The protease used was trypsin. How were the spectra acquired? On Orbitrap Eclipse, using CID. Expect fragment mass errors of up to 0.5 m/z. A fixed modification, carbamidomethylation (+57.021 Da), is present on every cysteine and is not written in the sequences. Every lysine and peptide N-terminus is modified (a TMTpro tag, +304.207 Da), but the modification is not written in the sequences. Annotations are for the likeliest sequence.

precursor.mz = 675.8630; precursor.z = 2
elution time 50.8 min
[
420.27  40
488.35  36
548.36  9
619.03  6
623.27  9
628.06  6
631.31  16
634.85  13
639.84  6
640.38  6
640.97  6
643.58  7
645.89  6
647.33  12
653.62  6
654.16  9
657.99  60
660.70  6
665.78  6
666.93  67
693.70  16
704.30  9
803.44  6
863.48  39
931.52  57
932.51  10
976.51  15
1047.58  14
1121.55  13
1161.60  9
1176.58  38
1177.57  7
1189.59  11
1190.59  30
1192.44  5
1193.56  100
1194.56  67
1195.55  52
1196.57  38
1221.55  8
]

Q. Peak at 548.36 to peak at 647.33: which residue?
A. The gap comes to 98.97. The residue that fits is valine (V), residue mass 99.07.

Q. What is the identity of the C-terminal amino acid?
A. It is arginine (R).

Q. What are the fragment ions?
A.
488.35,y4
704.30,y6
803.44,y7
931.52,y8
420.27,b1
548.36,b2
647.33,b3
863.48,b5
976.51,b6
1047.58,b7
1176.58,b8
666.93,precursor-H2O++
932.51,y8 iso1
1177.57,b8 iso1

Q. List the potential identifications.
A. DQVSELAER - 99%

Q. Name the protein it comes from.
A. Putative isobutyryl-CoA mutase, chain B (KY5_5538, A0A291QGA9), residues 498 to 506.

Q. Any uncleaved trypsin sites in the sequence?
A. None were missed.

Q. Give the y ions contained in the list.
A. y4, y6, y7 and y8.

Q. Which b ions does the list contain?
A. b1, b2, b3, b5, b6, b7 and b8.